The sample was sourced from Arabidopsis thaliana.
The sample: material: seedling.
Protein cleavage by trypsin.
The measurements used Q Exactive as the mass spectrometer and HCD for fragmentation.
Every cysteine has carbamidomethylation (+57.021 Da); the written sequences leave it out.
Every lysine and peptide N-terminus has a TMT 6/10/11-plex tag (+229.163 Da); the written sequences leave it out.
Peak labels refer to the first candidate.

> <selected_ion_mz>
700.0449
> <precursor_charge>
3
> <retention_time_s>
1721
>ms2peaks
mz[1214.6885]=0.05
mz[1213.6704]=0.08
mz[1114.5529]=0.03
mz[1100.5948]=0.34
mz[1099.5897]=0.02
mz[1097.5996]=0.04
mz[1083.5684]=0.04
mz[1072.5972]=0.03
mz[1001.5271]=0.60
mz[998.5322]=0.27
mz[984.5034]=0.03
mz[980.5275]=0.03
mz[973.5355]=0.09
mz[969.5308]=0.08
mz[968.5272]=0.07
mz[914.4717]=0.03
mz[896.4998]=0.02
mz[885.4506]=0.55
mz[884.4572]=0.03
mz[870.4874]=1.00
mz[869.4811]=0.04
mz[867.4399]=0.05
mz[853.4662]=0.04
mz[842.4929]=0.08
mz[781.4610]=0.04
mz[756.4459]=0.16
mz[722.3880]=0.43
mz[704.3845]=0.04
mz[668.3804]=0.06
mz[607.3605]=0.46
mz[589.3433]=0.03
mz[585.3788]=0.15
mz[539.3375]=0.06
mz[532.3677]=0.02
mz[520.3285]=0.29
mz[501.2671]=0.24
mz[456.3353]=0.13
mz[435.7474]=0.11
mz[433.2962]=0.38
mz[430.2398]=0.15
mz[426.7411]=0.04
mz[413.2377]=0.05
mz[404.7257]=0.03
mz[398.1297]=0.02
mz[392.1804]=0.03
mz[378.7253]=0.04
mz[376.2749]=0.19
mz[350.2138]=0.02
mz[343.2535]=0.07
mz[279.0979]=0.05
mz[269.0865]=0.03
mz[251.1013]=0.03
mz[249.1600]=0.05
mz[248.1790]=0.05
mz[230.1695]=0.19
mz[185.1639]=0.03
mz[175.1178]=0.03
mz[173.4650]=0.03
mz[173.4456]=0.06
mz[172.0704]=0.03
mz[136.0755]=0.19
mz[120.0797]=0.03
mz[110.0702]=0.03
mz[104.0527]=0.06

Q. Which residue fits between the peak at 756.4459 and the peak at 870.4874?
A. The difference is 114.0415, which corresponds to asparagine (N), residue mass 114.0429.

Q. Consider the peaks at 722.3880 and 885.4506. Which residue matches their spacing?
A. The interval measures 163.0626 and matches tyrosine (Y), residue mass 163.0633.

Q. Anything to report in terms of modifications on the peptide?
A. None to report.

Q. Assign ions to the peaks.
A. 870.4874 [b_6]; 1001.5271 [b_7]; 885.4506 [y_6]; 607.3605 [y_4]; 722.3880 [y_5]; 433.2962 [y_2]; 1100.5948 [b_8]; 520.3285 [y_3]; 998.5322 [y_7]; 376.2749 [y_1]; 136.0755 [immonium Y]; 230.1695 [tag ion]; 756.4459 [b_5]; 585.3788 [b_3]; 456.3353 [b_2]; 973.5355 [a_7]; 1213.6704 [b_9]; 842.4929 [a_6]; 343.2535 [b_1]; 104.0527 [immonium M]; 279.0979 [int YD]; 867.4399 [y_6-H2O]; 853.4662 [b_6-NH3]; 1083.5684 [b_8-NH3]; 1097.5996 [y_8]; 1072.5972 [a_8]; 589.3433 [y_4-H2O]; 984.5034 [b_7-NH3]; 172.0704 [int NG]; 251.1013 [int YD-CO]; 980.5275 [y_7-H2O]; 392.1804 [int IYD]

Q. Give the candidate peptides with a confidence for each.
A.
#1 ILENGNMVIYDSSGK (0.99)

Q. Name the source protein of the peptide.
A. EP1-like glycoprotein 3 (At1g78850, Q9ZVA4), residues 138 to 152.